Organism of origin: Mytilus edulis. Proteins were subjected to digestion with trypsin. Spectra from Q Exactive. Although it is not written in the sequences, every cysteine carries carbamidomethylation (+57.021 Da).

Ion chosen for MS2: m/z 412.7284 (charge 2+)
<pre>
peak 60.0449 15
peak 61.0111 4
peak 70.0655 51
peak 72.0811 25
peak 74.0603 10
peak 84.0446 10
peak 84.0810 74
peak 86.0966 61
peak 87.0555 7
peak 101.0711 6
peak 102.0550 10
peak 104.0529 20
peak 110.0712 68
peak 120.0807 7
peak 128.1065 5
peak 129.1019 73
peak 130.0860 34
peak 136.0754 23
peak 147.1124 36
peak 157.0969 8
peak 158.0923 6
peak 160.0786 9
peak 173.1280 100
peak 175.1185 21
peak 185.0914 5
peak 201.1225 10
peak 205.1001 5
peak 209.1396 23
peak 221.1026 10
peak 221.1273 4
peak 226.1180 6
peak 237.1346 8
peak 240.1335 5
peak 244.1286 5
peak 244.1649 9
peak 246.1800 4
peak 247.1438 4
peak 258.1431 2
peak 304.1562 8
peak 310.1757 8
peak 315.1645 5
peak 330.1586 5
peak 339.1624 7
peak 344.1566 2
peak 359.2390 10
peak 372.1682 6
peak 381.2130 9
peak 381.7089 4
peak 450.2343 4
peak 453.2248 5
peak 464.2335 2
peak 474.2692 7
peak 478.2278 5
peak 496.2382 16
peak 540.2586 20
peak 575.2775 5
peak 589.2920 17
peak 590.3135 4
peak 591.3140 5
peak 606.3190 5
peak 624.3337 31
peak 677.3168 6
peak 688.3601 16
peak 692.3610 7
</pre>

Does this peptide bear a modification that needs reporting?
No, none to report.

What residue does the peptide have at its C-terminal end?
K, lysine.

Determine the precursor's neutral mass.
Mass (neutral) 823.442 Da, computed as (m/z − 1.00728) × 2.

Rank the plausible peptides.
SIKDAYK
Est. probability: 99%
Alternative assignments: nothing close

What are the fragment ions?
a2 = 173.1280, imm. K-NH3 = 84.0810, y1-H2O = 129.1019, imm. L/I = 86.0966, y1 = 147.1124, y1-NH3 = 130.0860, y5 = 624.3337, imm. Y = 136.0754, y4 = 496.2382, a1 = 60.0449, b2 = 201.1225, y3 = 381.2130, y2 = 310.1757, y5-NH3²⁺ = 304.1562, int KDA = 315.1645, y4-H2O = 478.2278, y5-H2O = 606.3190, b5²⁺ = 258.1431

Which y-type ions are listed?
y1, y2, y3, y4 and y5.